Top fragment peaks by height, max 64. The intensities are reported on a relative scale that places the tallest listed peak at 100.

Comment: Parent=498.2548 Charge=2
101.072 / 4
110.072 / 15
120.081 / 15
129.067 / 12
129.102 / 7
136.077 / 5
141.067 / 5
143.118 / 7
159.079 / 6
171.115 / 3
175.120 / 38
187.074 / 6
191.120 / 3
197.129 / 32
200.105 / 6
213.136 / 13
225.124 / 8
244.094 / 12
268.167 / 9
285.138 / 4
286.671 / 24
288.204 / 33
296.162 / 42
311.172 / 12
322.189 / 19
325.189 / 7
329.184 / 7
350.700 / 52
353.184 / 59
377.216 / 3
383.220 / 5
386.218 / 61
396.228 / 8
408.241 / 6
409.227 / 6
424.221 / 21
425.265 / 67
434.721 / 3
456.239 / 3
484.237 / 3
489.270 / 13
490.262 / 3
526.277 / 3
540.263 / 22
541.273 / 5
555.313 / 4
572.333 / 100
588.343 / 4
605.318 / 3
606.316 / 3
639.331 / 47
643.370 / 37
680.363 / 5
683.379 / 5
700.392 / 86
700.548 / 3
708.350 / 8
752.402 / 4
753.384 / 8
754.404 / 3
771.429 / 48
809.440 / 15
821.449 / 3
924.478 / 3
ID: ADGIVMAYR (prob. 0.99)
Chemical formula: C43H70N12O13S
Calculated mass: 994.4906 Da
Observed mass: 994.495 Da
Cleavage: one end was not made by the enzyme
Stretches of unproven order: A7-Y8
Peak assignments: immonium Y = 136.077 | a2 = 159.079 | y1 = 175.120 | b2 = 187.074 | b3 = 244.094 | y3 = 409.227 | b5 = 456.239 | y4 = 540.263 | y5 = 639.331 | y6 = 752.402 | y7 = 809.440 | y8 = 924.478

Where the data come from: Taxonomy: Desulfofundulus sp. TPOSR. Recorded for this sample: strain: TPOSR (DSM 110707); genome: GCF_011393055.1; material: cells; treatment: lactate (20 mM) as electron donor; time: mid-exponential phase. The enzyme used for digestion was trypsin. Measured on Orbitrap Exploris 480 (HCD).